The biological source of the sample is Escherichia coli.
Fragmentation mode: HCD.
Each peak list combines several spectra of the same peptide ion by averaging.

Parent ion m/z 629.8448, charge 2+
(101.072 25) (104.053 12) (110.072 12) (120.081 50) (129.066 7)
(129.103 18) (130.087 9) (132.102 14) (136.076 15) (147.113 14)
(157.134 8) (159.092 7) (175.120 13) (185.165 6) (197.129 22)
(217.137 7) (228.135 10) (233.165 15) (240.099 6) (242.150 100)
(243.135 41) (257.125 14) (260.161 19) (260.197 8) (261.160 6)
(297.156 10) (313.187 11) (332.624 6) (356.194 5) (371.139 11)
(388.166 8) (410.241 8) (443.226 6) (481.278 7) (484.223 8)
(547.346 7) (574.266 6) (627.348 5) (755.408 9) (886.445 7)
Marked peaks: y1 +L = 132.10; y2 +Q = 260.16; b2 +GA = 129.07; b3 +L = 242.15; b4 +A = 313.19; b7 +SVQ = 627.35; b8 +Q = 755.41; b9 +M = 886.45; y2-NH3 = 243.14; b6-H2O = 481.28; a2 = 101.07; int. VQ = 228.14; int. QQ = 257.13; int. VQQ = 356.19; int. QQM = 388.17; int. SVQQ = 443.23; imm(M) = 104.05; y2 13C = 261.16
First choice: GALASVQQMIQL
Estimated probability: 0.99
Chemical formula: C54H95N15O17S
Theoretical neutral mass: 1257.6751 Da
Explained intensity: 54%
Bonds covered: 8 of 11